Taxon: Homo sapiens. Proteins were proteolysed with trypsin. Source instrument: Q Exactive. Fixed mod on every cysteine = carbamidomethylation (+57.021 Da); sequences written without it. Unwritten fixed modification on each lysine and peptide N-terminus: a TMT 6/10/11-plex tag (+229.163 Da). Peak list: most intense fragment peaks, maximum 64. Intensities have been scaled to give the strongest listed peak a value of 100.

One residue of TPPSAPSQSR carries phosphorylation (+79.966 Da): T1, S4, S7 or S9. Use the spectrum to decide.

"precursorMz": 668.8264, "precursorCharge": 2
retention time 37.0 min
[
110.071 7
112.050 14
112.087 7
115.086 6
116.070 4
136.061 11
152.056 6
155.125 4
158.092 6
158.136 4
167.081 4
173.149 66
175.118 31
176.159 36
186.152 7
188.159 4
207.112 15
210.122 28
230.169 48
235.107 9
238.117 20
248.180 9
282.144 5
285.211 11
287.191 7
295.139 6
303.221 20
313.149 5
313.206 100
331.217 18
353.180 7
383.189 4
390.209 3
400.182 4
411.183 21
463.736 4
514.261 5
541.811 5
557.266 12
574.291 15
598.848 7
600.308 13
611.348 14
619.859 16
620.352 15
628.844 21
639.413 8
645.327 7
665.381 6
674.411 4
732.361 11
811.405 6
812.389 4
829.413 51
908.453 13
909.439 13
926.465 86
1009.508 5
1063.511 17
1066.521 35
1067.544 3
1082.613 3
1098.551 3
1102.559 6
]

Judged by b1 at 411.183, y8 at 829.413 and y9 at 926.465, the fit is to T1 and not to S4. The assignment to T1 agrees with b1 at 411.183, y8 at 829.413 and y9 at 926.465, while the assignment to S7 does not. Ion(s) b1 at 411.183, y8 at 829.413 and y9 at 926.465: match for T1, no match for S9. The answer is T1, corresponding to T[Phospho]PPSAPSQSR.

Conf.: secure, 99%
Assignments:
  112.09 immonium R-NH3
  158.09 y1-NH3
  175.12 y1
  230.17 cleaved tag
  282.14 internal PPS
  295.14 internal PSQ-H2O
  313.15 internal PSQ
  353.18 internal PPSA
  383.19 a1
  390.21 y3
  400.18 internal PSQS
  411.18 b1
  463.74 y9++
  557.27 y5-NH3
  574.29 y5
  645.33 y6
  665.38 b5-H3PO4
  732.36 y7
  811.41 y8-H2O
  812.39 y8-NH3
  829.41 y8
  908.45 y9-H2O
  909.44 y9-NH3
  926.47 y9